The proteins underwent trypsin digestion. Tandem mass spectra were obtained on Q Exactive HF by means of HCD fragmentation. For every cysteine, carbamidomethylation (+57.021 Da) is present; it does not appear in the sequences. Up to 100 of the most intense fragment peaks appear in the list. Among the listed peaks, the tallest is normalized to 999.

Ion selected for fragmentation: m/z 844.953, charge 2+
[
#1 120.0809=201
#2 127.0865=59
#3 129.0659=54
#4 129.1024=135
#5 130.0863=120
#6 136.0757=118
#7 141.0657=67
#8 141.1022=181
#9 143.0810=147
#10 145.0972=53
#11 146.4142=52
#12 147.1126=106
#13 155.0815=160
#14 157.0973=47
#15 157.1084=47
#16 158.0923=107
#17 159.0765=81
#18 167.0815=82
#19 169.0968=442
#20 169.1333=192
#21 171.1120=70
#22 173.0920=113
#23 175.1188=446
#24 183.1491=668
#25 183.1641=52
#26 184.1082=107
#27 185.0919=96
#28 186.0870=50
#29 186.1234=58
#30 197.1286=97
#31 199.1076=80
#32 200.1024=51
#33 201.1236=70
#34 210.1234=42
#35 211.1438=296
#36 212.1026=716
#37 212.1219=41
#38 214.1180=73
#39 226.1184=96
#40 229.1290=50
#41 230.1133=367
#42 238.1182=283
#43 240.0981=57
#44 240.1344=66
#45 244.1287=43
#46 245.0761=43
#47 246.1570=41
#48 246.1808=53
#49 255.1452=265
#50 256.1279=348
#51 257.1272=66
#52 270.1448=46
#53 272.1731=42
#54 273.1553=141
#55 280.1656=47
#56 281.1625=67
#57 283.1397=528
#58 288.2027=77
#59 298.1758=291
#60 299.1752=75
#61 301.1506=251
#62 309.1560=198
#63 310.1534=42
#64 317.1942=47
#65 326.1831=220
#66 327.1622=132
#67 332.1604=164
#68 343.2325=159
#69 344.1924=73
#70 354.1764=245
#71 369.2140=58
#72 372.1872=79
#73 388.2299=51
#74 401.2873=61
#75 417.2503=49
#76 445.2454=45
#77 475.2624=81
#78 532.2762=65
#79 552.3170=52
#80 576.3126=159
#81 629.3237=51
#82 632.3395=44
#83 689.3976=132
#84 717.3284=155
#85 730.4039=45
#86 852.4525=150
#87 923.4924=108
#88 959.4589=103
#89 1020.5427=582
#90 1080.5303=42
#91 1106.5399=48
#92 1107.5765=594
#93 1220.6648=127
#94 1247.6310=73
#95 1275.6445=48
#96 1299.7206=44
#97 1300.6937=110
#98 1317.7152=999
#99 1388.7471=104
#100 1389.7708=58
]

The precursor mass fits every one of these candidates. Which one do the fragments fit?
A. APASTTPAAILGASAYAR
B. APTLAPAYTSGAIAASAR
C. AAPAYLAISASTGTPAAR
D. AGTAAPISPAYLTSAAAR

Best fit: D
Totals of matched b and y ions: 5 for A, 5 for B, 6 for C and 19 for D.

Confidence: 99%
Fragment ions:
  129.07 b2
  136.08 imm. Y
  141.07 int(GT-H2O)
  141.10 int(AP-CO)
  143.08 int(AA)
  145.10 int(TA-CO)
  155.08 int(TA-H2O)
  157.10 int(SP-CO)
  157.11 y1-H2O
  158.09 y1-NH3
  159.08 int(GT)
  167.08 int(SP-H2O)
  169.10 int(AP)
  173.09 int(TA)
  175.12 y1
  183.15 int(PI-CO)
  185.09 int(SP)
  201.12 int(IS)
  211.14 int(PI)
  212.10 b3-H2O
  214.12 int(AAA)
  226.12 int(TAA-H2O)
  229.13 y2-NH3
  230.11 b3
  238.12 int(SPA-H2O)
  240.13 int(AAP)
  244.13 int(TAA)
  246.16 y2
  256.13 int(SPA)
  273.16 a4
  280.17 int(PIS-H2O)
  283.14 b4-H2O
  298.18 int(PIS)
  301.15 b4
  317.19 y3
  332.16 int(PAY)
  344.19 a5
  354.18 b5-H2O
  369.21 int(APIS)
  372.19 b5
  388.23 y4
  445.25 int(PAYL)
  475.26 y5
  576.31 y6
  689.40 y7
  730.40 y15++
  852.45 y8
  923.49 y9
  1020.54 y10
  1107.58 y11
  1220.66 y12
  1300.69 y13-NH3
  1317.72 y13
  1388.75 y14